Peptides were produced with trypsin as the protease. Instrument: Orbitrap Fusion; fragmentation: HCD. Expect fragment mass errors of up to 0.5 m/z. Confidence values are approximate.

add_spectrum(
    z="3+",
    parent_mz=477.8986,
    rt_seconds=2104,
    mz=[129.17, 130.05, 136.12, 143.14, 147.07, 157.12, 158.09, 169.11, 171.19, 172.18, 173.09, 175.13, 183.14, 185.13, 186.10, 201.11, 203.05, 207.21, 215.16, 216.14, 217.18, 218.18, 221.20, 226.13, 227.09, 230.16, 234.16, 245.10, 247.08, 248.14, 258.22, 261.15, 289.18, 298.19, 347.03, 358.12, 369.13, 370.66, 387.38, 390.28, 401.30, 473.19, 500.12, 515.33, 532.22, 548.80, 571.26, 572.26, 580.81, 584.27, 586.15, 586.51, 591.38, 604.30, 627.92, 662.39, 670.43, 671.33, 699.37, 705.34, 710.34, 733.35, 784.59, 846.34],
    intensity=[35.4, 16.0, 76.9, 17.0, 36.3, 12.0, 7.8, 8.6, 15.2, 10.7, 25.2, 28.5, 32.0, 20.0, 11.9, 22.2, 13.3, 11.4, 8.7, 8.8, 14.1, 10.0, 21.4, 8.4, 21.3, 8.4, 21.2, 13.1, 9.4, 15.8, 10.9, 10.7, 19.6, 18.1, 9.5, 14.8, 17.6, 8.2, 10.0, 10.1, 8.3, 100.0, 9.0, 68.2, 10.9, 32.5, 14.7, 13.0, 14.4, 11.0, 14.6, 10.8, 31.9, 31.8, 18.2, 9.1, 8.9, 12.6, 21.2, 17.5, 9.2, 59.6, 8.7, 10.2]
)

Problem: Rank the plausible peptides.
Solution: RSNDMELAPEAAK [high]

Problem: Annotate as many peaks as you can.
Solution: 473.19 (b4), 515.33 (y5), 733.35 (b6), 147.07 (y1), 129.17 (a1 or y1-H2O), 604.30 (b5), 201.11 (y2-NH3), 227.09 (b2-NH3), 699.37 (y7), 289.18 (y3), 358.12 (b3 or b6-H2O²⁺), 846.34 (b7), 218.18 (y2), 216.14 (a2), 226.13 (b2-H2O)

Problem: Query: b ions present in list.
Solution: b4, b5, b6 and b7.

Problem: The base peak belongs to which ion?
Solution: At m/z 473.19 the ion is b4, which denotes the first 4 residues (RSND), charge 1+.

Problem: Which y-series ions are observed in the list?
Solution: y1, y2, y3, y5 and y7.

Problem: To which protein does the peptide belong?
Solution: Pyruvate phosphate dikinase AMP/ATP-binding domain-containing protein (AB1Y20_016563, A0AB34IA73), residues 790 to 802.